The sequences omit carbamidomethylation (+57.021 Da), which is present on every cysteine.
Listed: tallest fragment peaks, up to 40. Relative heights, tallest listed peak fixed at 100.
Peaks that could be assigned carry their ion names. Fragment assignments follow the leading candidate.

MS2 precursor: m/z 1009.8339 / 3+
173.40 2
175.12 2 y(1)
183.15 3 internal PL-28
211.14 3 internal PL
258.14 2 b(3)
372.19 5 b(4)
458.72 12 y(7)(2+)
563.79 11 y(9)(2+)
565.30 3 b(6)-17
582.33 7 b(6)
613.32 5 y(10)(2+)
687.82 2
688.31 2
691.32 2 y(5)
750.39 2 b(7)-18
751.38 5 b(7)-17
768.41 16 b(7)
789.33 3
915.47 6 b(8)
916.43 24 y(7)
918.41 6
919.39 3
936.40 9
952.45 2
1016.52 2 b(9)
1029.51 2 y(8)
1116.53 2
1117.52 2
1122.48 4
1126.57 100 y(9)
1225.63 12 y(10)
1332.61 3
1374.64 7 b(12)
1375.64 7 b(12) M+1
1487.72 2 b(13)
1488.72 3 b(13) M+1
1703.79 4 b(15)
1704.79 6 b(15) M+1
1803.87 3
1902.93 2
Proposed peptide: SAVNPLWFTDNELTDVVPLPQQSWDR
Est. probability: 0.99
Error: +0.8 ppm | Bonds covered: 15 of 25 | Source protein: Bacterial extracellular solute-binding protein (FEAC_02050, A0A0D8FX36) | Residues: 176-201 | Stretches of unproven order: S1-V3, P5-L6, D10-E12, T14-D15, P20-Q21, Q22-D25

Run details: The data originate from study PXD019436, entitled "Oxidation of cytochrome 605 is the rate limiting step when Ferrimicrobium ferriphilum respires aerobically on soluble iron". Taxonomy: Ferrimicrobium acidiphilum DSM 19497. Sample details: run type: fraction series; strain: DSM 19497; material: cells; fraction: basic reverse phase fraction 01. The enzyme used for digestion was trypsin. Fragmentation by HCD; spectra measured on Orbitrap Fusion.